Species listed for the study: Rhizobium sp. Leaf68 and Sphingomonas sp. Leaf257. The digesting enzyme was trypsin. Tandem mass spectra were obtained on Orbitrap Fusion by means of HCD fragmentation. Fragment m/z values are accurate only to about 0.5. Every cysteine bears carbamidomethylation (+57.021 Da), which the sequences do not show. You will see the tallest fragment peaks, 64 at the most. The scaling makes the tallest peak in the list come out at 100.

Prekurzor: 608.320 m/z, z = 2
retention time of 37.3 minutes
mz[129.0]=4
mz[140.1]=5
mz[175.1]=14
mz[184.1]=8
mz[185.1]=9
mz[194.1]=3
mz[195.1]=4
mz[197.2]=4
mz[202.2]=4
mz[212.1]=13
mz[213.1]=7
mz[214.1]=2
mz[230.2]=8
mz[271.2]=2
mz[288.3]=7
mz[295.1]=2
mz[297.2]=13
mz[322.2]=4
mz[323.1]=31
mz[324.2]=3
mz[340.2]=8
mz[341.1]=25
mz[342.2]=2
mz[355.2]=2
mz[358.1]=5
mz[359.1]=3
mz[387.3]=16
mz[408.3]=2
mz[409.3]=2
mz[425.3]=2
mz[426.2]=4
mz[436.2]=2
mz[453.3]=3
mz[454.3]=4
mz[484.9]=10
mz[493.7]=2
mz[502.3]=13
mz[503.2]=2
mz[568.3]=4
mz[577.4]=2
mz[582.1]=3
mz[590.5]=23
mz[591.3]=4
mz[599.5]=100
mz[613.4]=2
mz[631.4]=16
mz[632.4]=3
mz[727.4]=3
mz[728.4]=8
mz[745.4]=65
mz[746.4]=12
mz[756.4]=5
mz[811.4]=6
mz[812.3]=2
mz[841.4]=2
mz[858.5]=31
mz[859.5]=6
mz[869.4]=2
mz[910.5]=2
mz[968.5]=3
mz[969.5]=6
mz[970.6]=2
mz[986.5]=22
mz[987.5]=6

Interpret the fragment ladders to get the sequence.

The precursor ion at m/z 608.320 carries charge 2+, so its neutral mass is 1214.625 Da.

With water plus a proton (19.018) as the starting point, the y ladder from the C-terminus reads:
y1 175.1: +156.1 = R
y2 288.3: +113.2 = L/I
y3 387.3: +99.0 = V
y4 502.3: +115.0 = D
y5 631.4: +129.1 = E
y6 745.4: +114.0 = N
y7 858.5: +113.1 = L/I
y8 986.5: +128.0 = K/Q
Interval from the last y ion to the full peptide (MH+): 229.1 = perhaps D + N, or K/Q + T (order unknown)

b series, read from the N-terminus, beginning at a proton (1.007):
b2 230.2: +229.2 = perhaps D + N, or K/Q + T (order unknown)
b3 358.1: +127.9 = K/Q

Result: [gap 229.2](K/Q)LNEDVLR, incomplete where a mass is shown. Leu and Ile weigh the same, so both are written L.

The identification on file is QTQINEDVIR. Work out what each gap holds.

The gap of 229.2 is QT, calculated 229.106.
The peptide's calculated mass is 1214.626 Da.

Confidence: 0.99
Explained peaks: 175.1 is y1; 202.2 is a2; 212.1 is b2-18; 230.2 is b2; 271.2 is y2-17; 288.3 is y2; 340.2 is b3-18; 341.1 is b3-17; 358.1 is b3; 387.3 is y3; 453.3 is b4-18; 454.3 is b4-17; 484.9 is y8-18^2; 502.3 is y4; 503.2 is y4 iso1; 568.3 is b5-17; 599.5 is p-18^2; 631.4 is y5; 632.4 is y5 iso1; 727.4 is y6-18; 728.4 is y6-17; 745.4 is y6; 746.4 is y6 iso1; 811.4 is b7-18; 841.4 is y7-17; 858.5 is y7; 859.5 is y7 iso1; 910.5 is b8-18; 968.5 is y8-18; 969.5 is y8-17; 970.6 is y8-17 iso1; 986.5 is y8; 987.5 is y8 iso1